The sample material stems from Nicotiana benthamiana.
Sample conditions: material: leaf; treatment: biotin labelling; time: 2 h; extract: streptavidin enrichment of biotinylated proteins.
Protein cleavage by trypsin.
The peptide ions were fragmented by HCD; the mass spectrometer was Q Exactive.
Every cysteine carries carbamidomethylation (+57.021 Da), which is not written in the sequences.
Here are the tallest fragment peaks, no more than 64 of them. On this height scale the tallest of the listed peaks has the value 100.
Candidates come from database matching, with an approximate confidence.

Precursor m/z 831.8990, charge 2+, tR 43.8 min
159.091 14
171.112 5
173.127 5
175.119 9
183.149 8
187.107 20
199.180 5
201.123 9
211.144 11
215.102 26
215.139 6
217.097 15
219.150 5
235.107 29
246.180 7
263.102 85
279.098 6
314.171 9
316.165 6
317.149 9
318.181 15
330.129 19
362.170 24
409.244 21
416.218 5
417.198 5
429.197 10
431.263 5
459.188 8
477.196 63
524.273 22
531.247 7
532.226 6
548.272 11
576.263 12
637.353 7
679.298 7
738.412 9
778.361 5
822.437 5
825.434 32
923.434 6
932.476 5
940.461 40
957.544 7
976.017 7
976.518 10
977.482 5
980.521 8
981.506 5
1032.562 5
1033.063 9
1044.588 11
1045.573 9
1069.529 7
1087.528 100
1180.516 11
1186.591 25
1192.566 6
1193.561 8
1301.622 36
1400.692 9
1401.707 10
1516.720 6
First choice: FDVDVFDSTIDYVK, high, 99%
PTMs: none
Theoretical neutral mass: 1661.7825 Da
Precursor mass error: +0.6 ppm
Explained intensity: 70%
Bonds covered: 10 of 13
Observed mass: 1661.783 Da
What each peak is:
159.091 14 unknown
171.112 5 unknown
173.127 5 unknown
175.119 9 unknown
183.149 8 unknown
187.107 20 internal DV-CO
199.180 5 unknown
201.123 9 unknown
211.144 11 unknown
215.102 26 internal DV
215.139 6 internal TI
217.097 15 unknown
219.150 5 unknown
235.107 29 a2
246.180 7 y2
263.102 85 b2
279.098 6 internal DY
314.171 9 internal VDV
316.165 6 unknown
317.149 9 unknown
318.181 15 unknown
330.129 19 internal DVD
362.170 24 b3
409.244 21 y3
416.218 5 unknown
417.198 5 internal DSTI
429.197 10 internal DVDV
431.263 5 unknown
459.188 8 b4-H2O
477.196 63 b4
524.273 22 y4
531.247 7 unknown
532.226 6 unknown
548.272 11 a5
576.263 12 b5
637.353 7 y5
679.298 7 unknown
738.412 9 unknown
778.361 5 unknown
822.437 5 unknown
825.434 32 y7
923.434 6 y8-NH3
932.476 5 unknown
940.461 40 y8
957.544 7 unknown
976.017 7 unknown
976.518 10 unknown
977.482 5 unknown
980.521 8 unknown
981.506 5 unknown
1032.562 5 unknown
1033.063 9 unknown
1044.588 11 unknown
1045.573 9 unknown
1069.529 7 unknown
1087.528 100 y9
1180.516 11 unknown
1186.591 25 y10
1192.566 6 unknown
1193.561 8 unknown
1301.622 36 y11
1400.692 9 y12
1401.707 10 y12 iso1
1516.720 6 unknown